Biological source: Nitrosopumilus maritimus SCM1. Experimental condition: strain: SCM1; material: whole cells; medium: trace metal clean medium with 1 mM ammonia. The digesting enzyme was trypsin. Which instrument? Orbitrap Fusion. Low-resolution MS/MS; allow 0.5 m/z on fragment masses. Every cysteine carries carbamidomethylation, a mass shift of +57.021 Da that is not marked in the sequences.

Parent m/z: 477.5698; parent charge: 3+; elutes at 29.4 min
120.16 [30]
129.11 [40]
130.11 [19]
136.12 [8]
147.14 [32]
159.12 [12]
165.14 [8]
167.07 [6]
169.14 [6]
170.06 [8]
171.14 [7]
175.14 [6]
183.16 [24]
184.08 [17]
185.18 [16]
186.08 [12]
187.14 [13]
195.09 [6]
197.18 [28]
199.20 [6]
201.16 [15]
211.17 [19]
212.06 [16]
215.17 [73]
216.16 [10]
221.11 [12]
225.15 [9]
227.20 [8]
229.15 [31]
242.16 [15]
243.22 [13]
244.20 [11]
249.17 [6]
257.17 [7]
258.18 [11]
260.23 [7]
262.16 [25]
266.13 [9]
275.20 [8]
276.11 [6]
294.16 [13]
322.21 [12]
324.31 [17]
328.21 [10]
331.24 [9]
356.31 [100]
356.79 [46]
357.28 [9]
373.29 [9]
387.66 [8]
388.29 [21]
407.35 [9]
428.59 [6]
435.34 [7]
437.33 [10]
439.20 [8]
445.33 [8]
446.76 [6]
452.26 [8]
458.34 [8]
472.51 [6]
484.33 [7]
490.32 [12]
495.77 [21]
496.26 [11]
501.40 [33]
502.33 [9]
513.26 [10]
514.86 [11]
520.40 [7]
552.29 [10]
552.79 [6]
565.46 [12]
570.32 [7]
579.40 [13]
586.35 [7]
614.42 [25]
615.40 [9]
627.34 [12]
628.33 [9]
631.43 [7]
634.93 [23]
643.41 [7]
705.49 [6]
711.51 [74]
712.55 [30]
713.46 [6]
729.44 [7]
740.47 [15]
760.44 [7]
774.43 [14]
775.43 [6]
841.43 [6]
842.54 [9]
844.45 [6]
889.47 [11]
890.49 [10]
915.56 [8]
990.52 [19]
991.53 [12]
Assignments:
y1	147.14
y2	262.16
y4	490.32
y5	627.34
y6	774.43
y6++	387.66
y7	889.47
y7++	445.33
y8	990.52
y8++	495.77
y9++	552.29
b2	229.15
b3	328.21
y1-H2O	129.11
b2-H2O	211.17
a2	201.16
F immonium	120.16
y6 13C	775.43
y8 13C	991.53
First choice: NNVLTDFHLDDK (99%)
Elemental formula: C62H95N17O22
Calculated mass: 1429.6838 Da
Mass error: +2.7 ppm
Share of listed intensity explained: 23%
From protein: Uncharacterized protein (Nmar_1363, A9A2M0)
Position in protein: 281-292
Species: Nitrosopumilus maritimus
Neutral mass: 1429.688 Da
Residues the ladder does not order: L9-D10